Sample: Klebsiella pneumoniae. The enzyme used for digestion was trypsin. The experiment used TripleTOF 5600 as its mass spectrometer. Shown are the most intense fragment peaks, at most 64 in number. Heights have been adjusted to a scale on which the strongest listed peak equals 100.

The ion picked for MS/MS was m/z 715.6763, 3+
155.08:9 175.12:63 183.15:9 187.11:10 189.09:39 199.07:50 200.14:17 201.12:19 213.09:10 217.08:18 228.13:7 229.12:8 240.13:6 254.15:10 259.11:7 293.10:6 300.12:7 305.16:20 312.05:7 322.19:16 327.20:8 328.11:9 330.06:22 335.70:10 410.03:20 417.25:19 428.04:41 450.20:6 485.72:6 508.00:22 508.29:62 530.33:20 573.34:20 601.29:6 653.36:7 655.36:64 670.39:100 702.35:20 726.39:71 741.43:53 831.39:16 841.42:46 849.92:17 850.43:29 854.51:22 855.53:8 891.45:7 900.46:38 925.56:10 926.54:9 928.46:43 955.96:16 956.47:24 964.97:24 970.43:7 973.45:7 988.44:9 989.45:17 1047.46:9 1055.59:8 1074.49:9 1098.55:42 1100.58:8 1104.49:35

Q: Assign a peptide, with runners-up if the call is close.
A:
#1 DTETSERLDGLSDAFSVFR (99%)

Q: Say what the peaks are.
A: 175.12 = y1; 187.11 = SV internal; 189.09 = a2; 199.07 = b2-H2O; 201.12 = LS internal; 217.08 = b2; 229.12 = LD internal; 305.16 = y2-NH3; 322.19 = y2; 328.11 = b3-H2O; 508.29 = y4; 655.36 = y5; 726.39 = y6; 841.42 = y7; 849.92 = y15 2+; 891.45 = y16-H2O 2+; 900.46 = y16 2+; 928.46 = y8; 955.96 = y17-H2O 2+; 956.47 = y17-NH3 2+; 964.97 = y17 2+; 1047.46 = b9; 1098.55 = y10; 1104.49 = b10
Likely co-fragmented peptide: GPLENDGFSAVEAIAPGVIER (3+, m/z 714.37): 155.08 = b2; 417.25 = y3; 573.34 = y5; 670.39 = y6; 741.43 = y7; 854.51 = y8; 988.44 = b10